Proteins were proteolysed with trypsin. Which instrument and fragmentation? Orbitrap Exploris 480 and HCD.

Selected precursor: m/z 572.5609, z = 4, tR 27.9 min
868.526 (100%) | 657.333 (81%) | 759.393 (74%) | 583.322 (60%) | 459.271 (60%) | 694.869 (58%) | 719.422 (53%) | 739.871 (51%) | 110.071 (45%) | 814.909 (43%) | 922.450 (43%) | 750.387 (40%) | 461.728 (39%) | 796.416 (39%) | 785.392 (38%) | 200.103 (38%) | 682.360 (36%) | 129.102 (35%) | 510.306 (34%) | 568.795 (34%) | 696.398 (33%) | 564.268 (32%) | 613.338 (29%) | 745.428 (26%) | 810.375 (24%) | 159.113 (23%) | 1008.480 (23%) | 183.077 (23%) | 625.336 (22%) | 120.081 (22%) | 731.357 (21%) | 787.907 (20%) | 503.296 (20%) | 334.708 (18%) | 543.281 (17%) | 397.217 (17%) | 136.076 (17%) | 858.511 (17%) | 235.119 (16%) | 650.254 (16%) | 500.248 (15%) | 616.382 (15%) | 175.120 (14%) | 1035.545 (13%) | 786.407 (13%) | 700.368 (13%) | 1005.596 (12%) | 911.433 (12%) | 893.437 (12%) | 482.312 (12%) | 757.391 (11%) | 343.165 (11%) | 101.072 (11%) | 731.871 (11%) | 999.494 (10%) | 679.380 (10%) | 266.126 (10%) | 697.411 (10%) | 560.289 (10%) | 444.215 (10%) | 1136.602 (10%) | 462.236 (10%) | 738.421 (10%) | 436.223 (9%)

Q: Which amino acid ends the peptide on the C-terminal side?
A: Arginine, R.

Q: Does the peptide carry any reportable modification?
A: The answer is no.

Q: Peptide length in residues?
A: Residue count: 21.

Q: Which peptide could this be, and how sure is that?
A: SVKPNGILDNLTLHQPNEAAR [confident]

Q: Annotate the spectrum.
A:
immonium Q: 101.072
immonium H: 110.071
a2: 159.113
y1: 175.120
KPNG internal: 397.217
y8++: 461.728
y10++: 568.795
b6: 583.322
y11++: 625.336
y6: 657.333
b7-NH3: 679.380
y12++: 682.360
b7: 696.398
y13-NH3++: 731.357
y13++: 739.871
y7: 785.392
y14-NH3++: 787.907
y14++: 796.416
y8: 922.450
y9: 1035.545

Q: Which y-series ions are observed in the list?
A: y1, y6, y7, y8, y9, y10, y11, y12, y13 and y14.

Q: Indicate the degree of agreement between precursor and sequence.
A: Calculated m/z 572.5593 implies an error of +2.8 ppm.